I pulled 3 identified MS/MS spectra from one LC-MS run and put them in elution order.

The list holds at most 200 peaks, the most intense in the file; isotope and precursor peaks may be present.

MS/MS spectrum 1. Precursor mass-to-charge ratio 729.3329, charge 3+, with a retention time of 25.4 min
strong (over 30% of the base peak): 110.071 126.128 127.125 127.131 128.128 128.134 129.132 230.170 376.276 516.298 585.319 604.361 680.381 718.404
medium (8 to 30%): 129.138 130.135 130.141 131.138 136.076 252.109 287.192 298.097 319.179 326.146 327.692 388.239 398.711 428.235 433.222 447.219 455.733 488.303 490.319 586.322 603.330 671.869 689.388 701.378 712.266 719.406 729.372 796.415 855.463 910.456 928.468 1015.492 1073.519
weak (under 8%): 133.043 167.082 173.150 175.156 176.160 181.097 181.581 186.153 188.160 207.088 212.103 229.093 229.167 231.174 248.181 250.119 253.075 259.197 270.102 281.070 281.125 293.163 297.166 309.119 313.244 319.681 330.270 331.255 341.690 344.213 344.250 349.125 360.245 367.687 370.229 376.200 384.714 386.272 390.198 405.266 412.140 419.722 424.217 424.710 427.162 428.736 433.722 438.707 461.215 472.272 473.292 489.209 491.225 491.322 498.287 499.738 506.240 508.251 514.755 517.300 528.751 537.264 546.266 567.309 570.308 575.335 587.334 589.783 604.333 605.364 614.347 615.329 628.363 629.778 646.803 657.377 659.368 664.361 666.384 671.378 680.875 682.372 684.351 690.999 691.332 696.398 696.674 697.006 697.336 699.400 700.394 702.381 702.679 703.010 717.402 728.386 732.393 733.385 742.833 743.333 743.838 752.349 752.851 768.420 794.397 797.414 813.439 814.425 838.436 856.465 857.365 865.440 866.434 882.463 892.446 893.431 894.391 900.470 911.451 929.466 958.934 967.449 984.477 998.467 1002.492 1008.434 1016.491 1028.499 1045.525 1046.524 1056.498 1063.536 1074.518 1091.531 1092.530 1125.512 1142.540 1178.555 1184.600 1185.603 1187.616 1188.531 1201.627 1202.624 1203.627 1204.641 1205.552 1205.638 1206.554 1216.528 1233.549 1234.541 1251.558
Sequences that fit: {"[+229.1629]-GTQS[+79.9663]PNNYC[+57.0215]HNNNK[+229.1629]": 0.99}
Identified fragments: whole tag 230.170 | b4-H3PO4 585.319 | tag reporter 127.125 | tag reporter 128.128 | tag reporter 127.131 | y4 718.404 | tag reporter 126.128 | Imm-H 110.071 | tag reporter 129.132 | tag reporter 128.134 | y3 604.361 | y1 376.276 | b3 516.298 | tag reporter 129.138 | y2 490.319 | tag reporter 130.135 | tag reporter 131.138 | Imm-Y 136.076 | y5 855.463 | b7-H3PO4 910.456 | b2 388.239 | y4-NH3 701.378 | tag reporter 130.141 | y5²⁺ 428.235 | y6 1015.492 | b6-H3PO4 796.415 | b4-H3PO4+i 586.322 | a3 488.303 | int(PNN) 326.146 | int(HN) 252.109 | b1 287.192 | int(C[+57.0215]H) 298.097 | y4+i 719.406 | b8-H3PO4 1073.519 | a2 360.245 | y5+i 856.465 | y5-NH3 838.436 | Imm-C(cam) 133.043 | int(PN) 212.103 | y6-NH3 998.467 | y3+i 605.364 | prec-H3PO4³⁺ 696.674 | y2-NH3 473.292 | b9-H3PO4 1233.549 | y3-NH3 587.334 | y6-NH3²⁺ 499.738 | y5-NH3²⁺ 419.722 | prec-H3PO4³⁺+i 697.006 | y10²⁺ 752.349 | int(C[+57.0215]H-CO) 270.102 | b8-H3PO4+i 1074.518 | y5²⁺+i 428.736 | b7 1008.434 | b5-H3PO4 682.372 | b3-H2O 498.287 | y7 1178.555 | whole tag+i 231.174 | y6+i 1016.491 | int(NN) 229.093 | int(C[+57.0215]HN) 412.140 | y4-NH3+i 702.381 | y4-H2O 700.394 | int(PNNY) 489.209 | b2-H2O 370.229 | y2+i 491.322 | b6 894.391 | y10²⁺+i 752.851 | y6²⁺ 508.251 | b6-H3PO4+i 797.414 | prec-H3PO4³⁺+2i 697.336 | y10-NH3²⁺ 743.838 | b11-H3PO4²⁺ 742.833 | y7²⁺ 589.783 | b11-H3PO4²⁺+i 743.333 | b3+i 517.300 | y8²⁺ 646.803 | a1 259.197

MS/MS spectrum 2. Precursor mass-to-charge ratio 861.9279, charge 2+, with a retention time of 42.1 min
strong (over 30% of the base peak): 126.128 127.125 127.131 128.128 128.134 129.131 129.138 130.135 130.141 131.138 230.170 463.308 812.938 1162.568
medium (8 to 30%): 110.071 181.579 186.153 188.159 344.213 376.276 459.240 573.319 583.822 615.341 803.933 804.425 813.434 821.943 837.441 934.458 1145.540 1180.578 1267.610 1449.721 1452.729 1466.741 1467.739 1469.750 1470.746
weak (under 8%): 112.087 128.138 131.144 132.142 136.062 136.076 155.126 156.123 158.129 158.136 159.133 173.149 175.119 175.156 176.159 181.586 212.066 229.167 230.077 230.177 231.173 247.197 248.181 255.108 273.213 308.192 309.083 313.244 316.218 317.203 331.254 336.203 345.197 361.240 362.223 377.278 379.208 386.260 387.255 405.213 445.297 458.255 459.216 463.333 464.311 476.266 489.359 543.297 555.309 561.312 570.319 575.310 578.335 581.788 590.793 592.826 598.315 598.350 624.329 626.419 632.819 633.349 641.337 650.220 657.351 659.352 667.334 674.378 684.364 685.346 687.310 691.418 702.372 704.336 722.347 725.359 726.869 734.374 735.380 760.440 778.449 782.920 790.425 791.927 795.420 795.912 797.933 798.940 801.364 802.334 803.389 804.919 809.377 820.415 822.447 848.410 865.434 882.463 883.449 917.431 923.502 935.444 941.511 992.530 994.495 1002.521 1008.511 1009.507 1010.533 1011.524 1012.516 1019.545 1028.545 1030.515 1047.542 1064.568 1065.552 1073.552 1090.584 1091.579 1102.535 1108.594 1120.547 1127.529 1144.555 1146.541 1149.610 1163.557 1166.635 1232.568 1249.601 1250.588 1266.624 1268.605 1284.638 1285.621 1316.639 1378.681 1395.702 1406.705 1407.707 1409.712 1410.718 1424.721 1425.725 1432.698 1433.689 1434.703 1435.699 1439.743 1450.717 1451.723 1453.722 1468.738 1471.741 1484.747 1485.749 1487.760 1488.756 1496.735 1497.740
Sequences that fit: {"[+229.1629]-NDRSYS[+79.9663]LDSK[+229.1629]": 0.99}
Identified fragments: whole tag 230.170 | tag reporter 127.125 | tag reporter 128.128 | tag reporter 126.128 | prec-H3PO4²⁺ 812.938 | tag reporter 127.131 | tag reporter 129.138 | tag reporter 129.131 | tag reporter 128.134 | tag reporter 131.138 | y2 463.308 | tag reporter 130.135 | tag reporter 130.141 | b8-H3PO4 1162.568 | b2 459.240 | y1 376.276 | prec-H3PO4²⁺+i 813.434 | b1 344.213 | a5 837.441 | b6-H3PO4 934.458 | b3 615.341 | y8-H3PO4²⁺ 583.822 | b3-NH3 598.315 | y7-H3PO4 1010.533 | y5-H3PO4 760.440 | y3 578.335 | b4-NH3 685.346 | y4 691.418 | b5-NH3 848.410 | whole tag+i 231.173 | a4 674.378 | b8-H3PO4²⁺ 581.788 | y6-H3PO4 923.502 | b5 865.434 | Imm-Y 136.076 | a1 316.218 | b9-H3PO4 1249.601 | y8-H3PO4 1166.635 | b7-H3PO4 1047.542 | b4 702.372 | y2-H2O 445.297 | tag reporter+i 132.142 | y2+i 464.311 | y1+i 377.278 | y3-NH3 561.312 | tag reporter 131.144 | y9-H3PO4²⁺ 641.337 | Imm-R-NH3 112.087 | tag reporter 128.138 | b4-H2O 684.364

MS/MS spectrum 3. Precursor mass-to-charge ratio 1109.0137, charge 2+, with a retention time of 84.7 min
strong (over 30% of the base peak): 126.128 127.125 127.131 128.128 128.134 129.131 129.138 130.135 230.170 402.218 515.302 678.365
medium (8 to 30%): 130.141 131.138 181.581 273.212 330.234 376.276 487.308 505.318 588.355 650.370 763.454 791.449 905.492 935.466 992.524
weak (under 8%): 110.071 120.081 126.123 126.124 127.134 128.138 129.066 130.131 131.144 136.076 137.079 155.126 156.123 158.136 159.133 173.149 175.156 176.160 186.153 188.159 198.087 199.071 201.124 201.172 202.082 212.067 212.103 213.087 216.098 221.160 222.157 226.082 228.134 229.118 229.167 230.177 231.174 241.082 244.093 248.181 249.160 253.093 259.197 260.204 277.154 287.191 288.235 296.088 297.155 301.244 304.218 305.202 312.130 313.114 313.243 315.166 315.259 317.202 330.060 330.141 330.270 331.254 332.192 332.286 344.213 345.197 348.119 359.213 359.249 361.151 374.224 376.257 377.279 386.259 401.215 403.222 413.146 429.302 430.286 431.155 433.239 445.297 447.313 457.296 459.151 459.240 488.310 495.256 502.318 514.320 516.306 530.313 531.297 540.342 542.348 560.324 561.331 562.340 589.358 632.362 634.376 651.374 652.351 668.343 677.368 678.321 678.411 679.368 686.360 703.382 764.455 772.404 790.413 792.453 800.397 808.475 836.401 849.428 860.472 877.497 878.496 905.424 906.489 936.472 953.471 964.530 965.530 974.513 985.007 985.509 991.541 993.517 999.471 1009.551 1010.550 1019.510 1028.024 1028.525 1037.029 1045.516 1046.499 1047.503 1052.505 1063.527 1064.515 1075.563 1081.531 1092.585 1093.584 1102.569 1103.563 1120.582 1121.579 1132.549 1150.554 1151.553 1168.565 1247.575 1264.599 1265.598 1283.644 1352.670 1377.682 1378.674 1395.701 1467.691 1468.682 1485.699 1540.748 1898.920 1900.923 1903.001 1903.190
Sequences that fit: {"[+229.1629]-GDLYLNSQYS[+79.9663]DM[+15.9949]EK[+229.1629]": 0.99}
Identified fragments: whole tag 230.170 | b2 402.218 | tag reporter 127.125 | tag reporter 128.128 | tag reporter 127.131 | tag reporter 128.134 | tag reporter 129.131 | tag reporter 126.128 | b4 678.365 | b3 515.302 | tag reporter 130.135 | tag reporter 129.138 | tag reporter 131.138 | a4 650.370 | y1 376.276 | tag reporter 130.141 | y3-CH4SO 588.355 | a3 487.308 | b6 905.492 | b5 791.449 | y2 505.318 | a5 763.454 | b7 992.524 | Imm-Y 136.076 | b1 287.191 | b4+i 679.368 | b8 1120.582 | whole tag+i 231.174 | a6 877.497 | y4-CH4SO 703.382 | b2+i 403.222 | b6+i 906.489 | a8 1092.585 | b5+i 792.453 | b3+i 516.306 | a7 964.530 | b7-H2O 974.513 | a4+i 651.374 | a1 259.197 | b8-H2O 1102.569 | int(LY-CO) 249.160 | y3-CH4SO+i 589.358 | b11-H3PO4 1467.691 | y1+i 377.279 | int(NSQ) 330.141 | int(LNS) 315.166 | int(LY) 277.154 | b9 1283.644 | y1-NH3 359.249 | b8+i 1121.579 | y5-H3PO4 836.401 | y3 652.351 | a3+i 488.310 | tag reporter 126.124 | a6+i 878.496 | b10-H3PO4 1352.670 | int(SQ) 216.098 | tag reporter 127.134 | int(LN) 228.134 | int(NS) 202.082 | a2 374.224 | int(SQ-H2O) 198.087 | tag reporter 130.131 | int(LNS-H2O) 297.155 | tag reporter 128.138 | tag reporter 131.144 | a5+i 764.455 | b11-H3PO4+i 1468.682 | a8+i 1093.584 | int(DL-CO) 201.124 | int(DL) 229.118 | int(NSQ-H2O) 312.130 | a7+i 965.530 | y6-H3PO4 999.471 | tag reporter 126.123 | Imm-Y+i 137.079

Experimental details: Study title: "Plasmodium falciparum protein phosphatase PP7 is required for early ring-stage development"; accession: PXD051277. The sample under study is from Plasmodium falciparum 3D7. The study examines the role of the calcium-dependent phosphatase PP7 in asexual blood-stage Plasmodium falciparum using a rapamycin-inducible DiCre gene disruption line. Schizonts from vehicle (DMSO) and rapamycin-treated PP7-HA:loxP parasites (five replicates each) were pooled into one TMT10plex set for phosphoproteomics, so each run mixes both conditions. The sample: strain: 3D7 DiCre PP7-HA:loxP; material: schizonts (saponin-lysed parasite pellet); medium: RPMI 1640 with Albumax II in human erythrocytes; extract: SMOAC phosphopeptide enrichment, basic reversed-phase fractionation; tmt channels: vehicle (DMSO) vs rapamycin-induced PP7 disruption, 5 each; fraction: fraction 4. The digest was prepared with trypsin. These are HCD spectra acquired on Orbitrap Eclipse.